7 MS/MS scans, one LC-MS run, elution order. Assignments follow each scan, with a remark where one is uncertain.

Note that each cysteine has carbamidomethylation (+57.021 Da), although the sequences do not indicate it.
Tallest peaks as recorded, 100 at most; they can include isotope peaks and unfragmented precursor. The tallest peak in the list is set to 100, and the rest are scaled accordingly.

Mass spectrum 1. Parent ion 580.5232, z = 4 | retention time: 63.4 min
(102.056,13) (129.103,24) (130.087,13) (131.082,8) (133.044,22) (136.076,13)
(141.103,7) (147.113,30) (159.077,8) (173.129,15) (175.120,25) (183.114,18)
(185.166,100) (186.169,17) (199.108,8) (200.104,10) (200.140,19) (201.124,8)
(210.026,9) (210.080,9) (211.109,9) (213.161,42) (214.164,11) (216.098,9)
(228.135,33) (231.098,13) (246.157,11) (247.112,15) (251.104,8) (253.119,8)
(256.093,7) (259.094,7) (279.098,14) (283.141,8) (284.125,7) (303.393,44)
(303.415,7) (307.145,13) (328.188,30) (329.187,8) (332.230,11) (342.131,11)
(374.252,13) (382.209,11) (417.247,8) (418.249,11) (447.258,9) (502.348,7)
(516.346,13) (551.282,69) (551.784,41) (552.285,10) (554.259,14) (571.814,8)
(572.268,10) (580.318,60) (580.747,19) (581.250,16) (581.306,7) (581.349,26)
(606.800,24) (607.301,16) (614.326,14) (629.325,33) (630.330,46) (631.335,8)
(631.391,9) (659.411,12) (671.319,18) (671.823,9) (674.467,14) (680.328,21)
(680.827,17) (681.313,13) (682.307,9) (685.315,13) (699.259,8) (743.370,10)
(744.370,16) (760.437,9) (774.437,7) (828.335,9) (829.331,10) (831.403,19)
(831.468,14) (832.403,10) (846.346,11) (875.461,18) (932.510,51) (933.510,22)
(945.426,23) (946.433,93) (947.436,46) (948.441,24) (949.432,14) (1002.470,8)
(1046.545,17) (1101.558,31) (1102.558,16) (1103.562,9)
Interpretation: QATVGDCNIEEPEDEEKKAR selected as M+1
How sure: 99%
PTMs: only the fixed ones; Calculated mass: 2317.0492 Da; Organism: Drosophila melanogaster; Observed mass: 2318.064 Da (M+1 peak)
Identified fragments: 102.056 -> immonium E, 133.044 -> immonium C(cam), 175.120 -> y1, 200.104 -> b2, 246.157 -> y2, 283.141 -> b3-H2O, 284.125 -> b3-NH3, 342.131 -> internal-PED, 374.252 -> y3, 382.209 -> b4-H2O, 502.348 -> y4, 551.282 -> y9^2, 551.784 -> y9^2 M+1, 552.285 -> y9^2 M+2, 554.259 -> b6-H2O, 572.268 -> b6, 606.800 -> y10-H2O^2, 607.301 -> y10-H2O^2 M+1, 631.391 -> y5, 671.319 -> y11-H2O^2, 671.823 -> y11-H2O^2 M+1, 680.328 -> y11^2, 680.827 -> y11^2 M+1, 760.437 -> y6, 828.335 -> b8-H2O, 829.331 -> b8-H2O M+1, 846.346 -> b8, 875.461 -> y7, 1101.558 -> y9, 1102.558 -> y9 M+1, 1103.562 -> y9 M+2

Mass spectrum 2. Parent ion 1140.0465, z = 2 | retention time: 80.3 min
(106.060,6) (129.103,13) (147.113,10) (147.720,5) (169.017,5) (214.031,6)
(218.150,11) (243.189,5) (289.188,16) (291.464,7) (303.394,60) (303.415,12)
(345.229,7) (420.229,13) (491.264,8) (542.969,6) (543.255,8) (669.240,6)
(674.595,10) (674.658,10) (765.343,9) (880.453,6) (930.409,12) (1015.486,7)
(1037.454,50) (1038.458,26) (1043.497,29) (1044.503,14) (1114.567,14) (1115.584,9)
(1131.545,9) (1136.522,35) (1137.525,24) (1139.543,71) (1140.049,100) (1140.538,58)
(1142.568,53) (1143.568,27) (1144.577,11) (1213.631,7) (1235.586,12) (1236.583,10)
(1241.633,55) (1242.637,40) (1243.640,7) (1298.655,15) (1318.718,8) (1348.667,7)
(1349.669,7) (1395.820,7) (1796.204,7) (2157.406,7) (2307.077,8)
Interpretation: ERQECQVLVVGGGTGGCAMAAK selected as M+1
How sure: 99%
PTMs: only the fixed ones; Calculated mass: 2277.0664 Da; Organism: Drosophila melanogaster; Observed mass: 2278.078 Da (M+1 peak)
Identified fragments: 129.103 -> y1-H2O, 147.113 -> y1, 218.150 -> y2, 289.188 -> y3, 420.229 -> y4, 491.264 -> y5, 543.255 -> b4, 765.343 -> y8, 930.409 -> b7, 1037.454 -> y12, 1038.458 -> y12 M+1, 1043.497 -> b8, 1044.503 -> b8 M+1, 1114.567 -> a9, 1136.522 -> y13, 1137.525 -> y13 M+1, 1139.543 -> precursor^2, 1140.049 -> precursor^2 M+1, 1142.568 -> b9, 1143.568 -> b9 M+1, 1144.577 -> b9 M+2, 1213.631 -> a10, 1235.586 -> y14, 1236.583 -> y14 M+1, 1241.633 -> b10, 1242.637 -> b10 M+1, 1243.640 -> b10 M+2, 1298.655 -> b11, 1348.667 -> y15, 1349.669 -> y15 M+1

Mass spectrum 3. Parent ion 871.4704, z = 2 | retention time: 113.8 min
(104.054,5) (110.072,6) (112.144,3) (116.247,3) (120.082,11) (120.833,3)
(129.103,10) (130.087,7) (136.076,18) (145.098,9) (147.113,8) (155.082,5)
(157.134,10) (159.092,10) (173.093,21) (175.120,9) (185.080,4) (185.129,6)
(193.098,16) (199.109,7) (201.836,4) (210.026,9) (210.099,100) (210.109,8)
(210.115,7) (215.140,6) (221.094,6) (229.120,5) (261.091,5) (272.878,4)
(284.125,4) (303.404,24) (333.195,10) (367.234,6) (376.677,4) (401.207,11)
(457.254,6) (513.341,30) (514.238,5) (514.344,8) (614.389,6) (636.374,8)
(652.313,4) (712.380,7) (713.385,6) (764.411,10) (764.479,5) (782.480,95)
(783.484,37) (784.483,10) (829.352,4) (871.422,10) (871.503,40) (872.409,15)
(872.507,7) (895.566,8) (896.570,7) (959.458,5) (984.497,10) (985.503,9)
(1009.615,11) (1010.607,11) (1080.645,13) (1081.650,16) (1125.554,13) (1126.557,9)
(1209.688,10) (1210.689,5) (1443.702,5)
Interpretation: TALDMEANIPATPLGVK selected as M+1
How sure: 99%
PTMs: none; Calculated mass: 1739.9128 Da; Organism: Drosophila melanogaster; Observed mass: 1740.926 Da (M+1 peak)
Identified fragments: 104.054 -> immonium M, 129.103 -> y1-H2O, 130.087 -> y1-NH3, 145.098 -> a2, 147.113 -> y1, 155.082 -> b2-H2O, 173.093 -> b2, 367.234 -> internal-PLGV, 401.207 -> b4, 513.341 -> y5, 514.238 -> b5-H2O, 514.344 -> y5 M+1, 614.389 -> y6, 782.480 -> y8, 783.484 -> y8 M+1, 784.483 -> y8 M+2, 895.566 -> y9, 896.570 -> y9 M+1, 959.458 -> b9, 1009.615 -> y10, 1080.645 -> y11, 1081.650 -> y11 M+1, 1209.688 -> y12, 1210.689 -> y12 M+1

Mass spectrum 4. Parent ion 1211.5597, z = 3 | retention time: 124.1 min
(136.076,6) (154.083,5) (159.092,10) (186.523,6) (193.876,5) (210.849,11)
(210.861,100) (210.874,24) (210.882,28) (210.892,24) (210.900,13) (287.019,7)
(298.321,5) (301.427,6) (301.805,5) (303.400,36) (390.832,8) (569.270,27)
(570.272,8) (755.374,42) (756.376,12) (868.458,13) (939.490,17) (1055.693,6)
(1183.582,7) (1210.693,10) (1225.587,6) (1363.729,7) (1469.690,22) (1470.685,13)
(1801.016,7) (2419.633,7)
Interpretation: YDWETSDGQAAQAVGQLNDIGTENEAISVSGSYR selected as M+1
How sure: 55%
Alternatives: other [45%]
Observed mass: 3631.657 Da (M+1 peak)
Identified fragments: 136.076 -> immonium Y, 159.092 -> immonium W, 569.270 -> y5, 570.272 -> y5 M+1, 755.374 -> y7, 756.376 -> y7 M+1, 868.458 -> y8, 939.490 -> y9, 1469.690 -> y14, 1470.685 -> y14 M+1

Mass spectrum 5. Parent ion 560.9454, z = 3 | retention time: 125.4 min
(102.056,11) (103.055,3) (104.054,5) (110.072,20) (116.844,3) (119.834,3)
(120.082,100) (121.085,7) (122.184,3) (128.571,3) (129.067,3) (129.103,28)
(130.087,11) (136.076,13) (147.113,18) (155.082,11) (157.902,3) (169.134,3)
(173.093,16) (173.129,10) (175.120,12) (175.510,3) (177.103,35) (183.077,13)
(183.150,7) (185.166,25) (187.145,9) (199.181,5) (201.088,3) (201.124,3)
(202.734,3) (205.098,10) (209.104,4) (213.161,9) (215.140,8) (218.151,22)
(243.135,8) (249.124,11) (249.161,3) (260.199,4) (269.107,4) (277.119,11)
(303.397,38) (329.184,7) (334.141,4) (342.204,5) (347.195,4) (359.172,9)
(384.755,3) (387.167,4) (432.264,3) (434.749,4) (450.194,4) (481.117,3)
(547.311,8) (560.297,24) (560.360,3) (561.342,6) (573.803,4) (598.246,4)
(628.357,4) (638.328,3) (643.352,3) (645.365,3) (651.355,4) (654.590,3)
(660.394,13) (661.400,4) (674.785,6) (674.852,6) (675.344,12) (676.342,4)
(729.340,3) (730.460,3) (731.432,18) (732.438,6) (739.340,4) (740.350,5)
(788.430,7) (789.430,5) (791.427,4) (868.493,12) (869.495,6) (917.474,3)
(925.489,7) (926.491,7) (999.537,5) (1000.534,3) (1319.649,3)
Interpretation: EAGFEFMHALSIEAK selected as M+1
How sure: 99%
PTMs: none; Calculated mass: 1678.8025 Da; Observed mass: 1679.814 Da (M+1 peak)
Identified fragments: 102.056 -> a1, 104.054 -> immonium M, 110.072 -> immonium H, 120.082 -> immonium F, 121.085 -> immonium F M+1, 129.067 -> internal-AG, 129.103 -> y1-H2O, 130.087 -> y1-NH3, 147.113 -> y1, 173.093 -> a2, 177.103 -> internal-GF-CO, 183.077 -> b2-H2O, 201.088 -> b2, 201.124 -> y2-NH3, 205.098 -> internal-GF, 209.104 -> internal-HA, 215.140 -> internal-IE-CO, 218.151 -> y2, 243.135 -> internal-IE, 249.124 -> internal-FE-CO, 269.107 -> internal-MH, 277.119 -> internal-FE, 329.184 -> y3-H2O, 334.141 -> internal-GFE, 347.195 -> y3, 387.167 -> b4-H2O, 434.749 -> y8^2, 547.311 -> y5, 573.803 -> y10^2, 638.328 -> y11^2, 660.394 -> y6, 661.400 -> y6 M+1, 731.432 -> y7, 732.438 -> y7 M+1, 868.493 -> y8, 869.495 -> y8 M+1, 999.537 -> y9, 1000.534 -> y9 M+1

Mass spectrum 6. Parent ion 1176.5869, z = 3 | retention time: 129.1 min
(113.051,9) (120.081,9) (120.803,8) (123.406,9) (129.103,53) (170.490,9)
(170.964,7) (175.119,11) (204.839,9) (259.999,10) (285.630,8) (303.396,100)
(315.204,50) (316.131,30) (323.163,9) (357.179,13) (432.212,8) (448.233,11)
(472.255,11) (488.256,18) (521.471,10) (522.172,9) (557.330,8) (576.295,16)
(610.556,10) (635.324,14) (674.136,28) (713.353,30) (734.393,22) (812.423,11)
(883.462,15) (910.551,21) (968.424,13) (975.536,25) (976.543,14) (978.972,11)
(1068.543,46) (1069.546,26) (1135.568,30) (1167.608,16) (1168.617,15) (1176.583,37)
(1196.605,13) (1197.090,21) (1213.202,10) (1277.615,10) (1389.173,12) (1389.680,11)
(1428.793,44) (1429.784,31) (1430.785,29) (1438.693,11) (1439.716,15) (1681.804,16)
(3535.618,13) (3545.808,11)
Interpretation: MLKDFVQLCPGDTVIQNGANSAVGQAVHQLCR selected as M+1
How sure: 45%
Alternatives: MLKDFVQLCPGDTVIQN[Deamidated]GANSAVGQAVHQLCR [30%]; MLKDFVQLCPGDTVIQ[Deamidated]NGANSAVGQAVHQLCR [10%]
The 1 Da shift has two readings: isotope or deamidation.
Observed mass: 3526.739 Da (M+1 peak)
Identified fragments, taking the likeliest candidate: 120.081 -> immonium F, 175.119 -> y1, 357.179 -> y5^2, 448.233 -> y3, 488.256 -> b4, 576.295 -> y4, 635.324 -> b5, 713.353 -> y5, 734.393 -> b6, 812.423 -> y6, 883.462 -> y7, 975.536 -> b8, 976.543 -> b8 M+1, 1068.543 -> y9, 1069.546 -> y9 M+1, 1135.568 -> b9, 1167.608 -> y10, 1168.617 -> y10 M+1, 1196.605 -> y23^2, 1439.716 -> y13

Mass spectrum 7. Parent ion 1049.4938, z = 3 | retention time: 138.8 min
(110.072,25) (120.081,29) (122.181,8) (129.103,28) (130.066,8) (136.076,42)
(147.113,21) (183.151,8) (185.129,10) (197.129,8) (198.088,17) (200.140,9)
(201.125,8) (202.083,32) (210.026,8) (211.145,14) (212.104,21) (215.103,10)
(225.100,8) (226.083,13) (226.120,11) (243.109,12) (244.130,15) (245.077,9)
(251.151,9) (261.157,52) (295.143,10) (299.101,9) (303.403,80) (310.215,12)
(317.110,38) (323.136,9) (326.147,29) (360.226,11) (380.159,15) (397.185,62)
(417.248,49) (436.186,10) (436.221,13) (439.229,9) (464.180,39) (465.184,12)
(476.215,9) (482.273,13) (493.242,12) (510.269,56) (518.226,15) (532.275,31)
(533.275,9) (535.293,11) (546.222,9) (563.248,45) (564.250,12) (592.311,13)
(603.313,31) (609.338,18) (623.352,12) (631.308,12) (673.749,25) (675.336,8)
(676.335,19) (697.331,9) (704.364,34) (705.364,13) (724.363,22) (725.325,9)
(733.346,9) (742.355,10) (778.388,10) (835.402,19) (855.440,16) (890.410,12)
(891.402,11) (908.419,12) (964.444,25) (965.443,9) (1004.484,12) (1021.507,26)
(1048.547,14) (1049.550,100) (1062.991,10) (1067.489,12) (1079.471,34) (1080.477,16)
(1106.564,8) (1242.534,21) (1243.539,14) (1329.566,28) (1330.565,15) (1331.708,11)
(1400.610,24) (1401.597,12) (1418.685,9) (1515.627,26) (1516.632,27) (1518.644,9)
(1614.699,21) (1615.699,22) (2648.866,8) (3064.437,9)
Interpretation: NSDFVITMLPNN[Deamidated]AIVDASYDEMTADGVNK selected as M+1
How sure: 40%
Alternatives: NSDFVITMLPN[Deamidated]NAIVDASYDEMTADGVNK selected as M+1 [35%]; NSDFVITMLPNNAIVDASYDEMTADGVNK selected as M+2 [15%]
The 1 Da shift has two readings: isotope or deamidation.
Organism: Drosophila melanogaster; Observed mass: 3145.460 Da (M+1 peak)
Identified fragments, taking the likeliest candidate: 120.081 -> immonium F, 129.103 -> y1-H2O, 136.076 -> immonium Y, 147.113 -> y1, 183.151 -> internal-LP-CO, 185.129 -> internal-AI, 202.083 -> b2, 211.145 -> internal-LP, 212.104 -> internal-PN, 215.103 -> internal-VD, 244.130 -> y2-NH3, 245.077 -> internal-DE, 261.157 -> y2, 299.101 -> b3-H2O, 317.110 -> b3, 360.226 -> y3, 417.248 -> y4, 436.186 -> a4, 464.180 -> b4, 465.184 -> b4 M+1, 532.275 -> y5, 533.275 -> y5 M+1, 546.222 -> b5-NH3, 563.248 -> b5, 564.250 -> b5 M+1, 603.313 -> y6, 676.335 -> b6, 704.364 -> y7, 705.364 -> y7 M+1, 835.402 -> y8, 890.410 -> b8-H2O, 891.402 -> b8-NH3, 908.419 -> b8, 964.444 -> y9, 965.443 -> y9 M+1, 1004.484 -> b9-NH3, 1021.507 -> b9, 1079.471 -> y10, 1080.477 -> y10 M+1, 1242.534 -> y11, 1243.539 -> y11 M+1, 1329.566 -> y12, 1330.565 -> y12 M+1, 1400.610 -> y13, 1515.627 -> y14, 1516.632 -> y14 M+1, 1614.699 -> y15, 1615.699 -> y15 M+1

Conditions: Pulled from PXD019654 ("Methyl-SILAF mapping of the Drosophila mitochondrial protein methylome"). Biological source: Drosophila melanogaster. The protein sample was treated with trypsin for digestion. Frag. method: HCD.